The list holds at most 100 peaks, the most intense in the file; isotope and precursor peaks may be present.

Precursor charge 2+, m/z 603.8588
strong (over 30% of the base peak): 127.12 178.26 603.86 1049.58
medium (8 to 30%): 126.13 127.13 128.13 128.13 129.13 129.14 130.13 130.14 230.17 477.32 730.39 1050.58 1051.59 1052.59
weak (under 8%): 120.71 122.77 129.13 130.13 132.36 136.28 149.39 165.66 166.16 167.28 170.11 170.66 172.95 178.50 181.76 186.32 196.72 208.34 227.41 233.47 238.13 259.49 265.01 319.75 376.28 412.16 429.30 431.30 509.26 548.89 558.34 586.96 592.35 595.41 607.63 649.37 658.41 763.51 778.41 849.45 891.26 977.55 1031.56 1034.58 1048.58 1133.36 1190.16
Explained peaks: y1 (376.28), y2 (477.32), y3 (592.35), y4 (649.37), y5 (778.41), y6 (849.45), b2 (429.30), b3 (558.34), b5 (730.39), p^2 (603.86), tag ion (230.17), reporter (126.13), reporter (127.12), reporter (127.13), reporter (128.13), reporter (128.13), reporter (129.13), reporter (129.13), reporter (129.14), reporter (130.13), reporter (130.13), reporter (130.14)
Best candidate: K(+229.16)AEGDTK(+229.16) (confidence 70%); else (+229.16)-KAEGDTK(+229.16) (confidence 20%)
Precursor neutral mass: 1205.703 Da

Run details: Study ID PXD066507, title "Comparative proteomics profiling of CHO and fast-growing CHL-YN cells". The sample was taken from Cricetulus griseus. RIPA lysis, DTT/iodoacetamide, SP3 cleanup, on-bead trypsin digestion, TMT10plex labelling, pooling, basic reversed-phase fractionation into 24 fractions; nanoLC C18 90 min gradient, Orbitrap Fusion Lumos, data-dependent top-15 HCD MS2. Conditions of this sample: tmt channels: CHO-K1-IgG cells, CHL-YN-IgG cells, lung tissue (triplicates); fraction: 23. Digestion: trypsin. Mass spectrometer: Orbitrap Fusion Lumos. Fragmentation method: HCD.